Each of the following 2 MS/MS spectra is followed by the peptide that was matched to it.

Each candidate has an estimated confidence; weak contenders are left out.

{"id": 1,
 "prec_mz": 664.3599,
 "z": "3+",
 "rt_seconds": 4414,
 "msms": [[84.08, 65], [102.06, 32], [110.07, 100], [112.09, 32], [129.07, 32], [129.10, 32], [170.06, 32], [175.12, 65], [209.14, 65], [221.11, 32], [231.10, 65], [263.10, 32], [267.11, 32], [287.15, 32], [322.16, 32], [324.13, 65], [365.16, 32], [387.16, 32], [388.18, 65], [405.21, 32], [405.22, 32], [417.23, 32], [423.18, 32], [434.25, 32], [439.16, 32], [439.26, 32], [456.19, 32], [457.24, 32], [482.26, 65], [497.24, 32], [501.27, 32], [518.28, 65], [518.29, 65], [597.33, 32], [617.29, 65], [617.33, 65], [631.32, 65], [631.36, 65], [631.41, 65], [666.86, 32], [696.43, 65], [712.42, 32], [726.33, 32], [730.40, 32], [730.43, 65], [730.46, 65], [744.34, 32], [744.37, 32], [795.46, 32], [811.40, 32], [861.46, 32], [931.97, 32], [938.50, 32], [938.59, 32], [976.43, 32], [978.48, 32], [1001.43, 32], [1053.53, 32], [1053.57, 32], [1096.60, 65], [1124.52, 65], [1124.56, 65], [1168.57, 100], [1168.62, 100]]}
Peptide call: KGDRPAVVN(deam)GEHVIITER
Posterior probability: 98%
Identified fragments: imm H at 110.07 | imm R-NH3 at 112.09 | y1 at 175.12 | y3-NH3 at 388.18 | y3 at 405.21 | y7++ at 434.25 | internal N(deam)GEH at 439.16 | b4 at 457.24 | internal PAVVN(deam) at 482.26 | y4-NH3 at 501.27 | y9-H2O++ at 518.28 | y4 at 518.29 | b12++ at 631.32 | y5 at 631.36 | y6-H2O at 712.42 | y6 at 730.43 | y17++ at 931.97 | b9 at 938.50 | b10-NH3 at 978.48 | y9 at 1053.57 | b11 at 1124.56 | y10 at 1168.57

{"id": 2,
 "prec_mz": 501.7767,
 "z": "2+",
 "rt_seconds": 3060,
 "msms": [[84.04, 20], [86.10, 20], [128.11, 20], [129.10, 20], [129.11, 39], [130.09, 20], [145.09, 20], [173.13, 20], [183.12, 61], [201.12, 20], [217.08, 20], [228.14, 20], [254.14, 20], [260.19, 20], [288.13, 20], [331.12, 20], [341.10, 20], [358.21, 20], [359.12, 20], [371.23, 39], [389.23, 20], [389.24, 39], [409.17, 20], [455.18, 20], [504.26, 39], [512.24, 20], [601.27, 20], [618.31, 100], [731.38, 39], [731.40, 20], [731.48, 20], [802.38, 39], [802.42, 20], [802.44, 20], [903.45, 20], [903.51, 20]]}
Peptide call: VTALNN(deam)ELK
Posterior probability: 90%
Not ruled out: VTALN(deam)NELK (10%)
The doubt is over which residue is modified.
Identified fragments (best match): imm E-H2O at 84.04 | y1-NH3 at 130.09 | a2 at 173.13 | b2-H2O at 183.12 | b2 at 201.12 | internal LN at 228.14 | b3-H2O at 254.14 | y2 at 260.19 | internal NN(deam)E-H2O at 341.10 | internal NN(deam)E at 359.12 | y3-H2O at 371.23 | y3 at 389.24 | y4 at 504.26 | y5-NH3 at 601.27 | y5 at 618.31 | y6 at 731.40 | y7 at 802.44 | y8 at 903.45

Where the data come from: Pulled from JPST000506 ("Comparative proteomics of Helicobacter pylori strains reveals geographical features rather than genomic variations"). Sample details: organism: Helicobacter pylori. Digested with trypsin.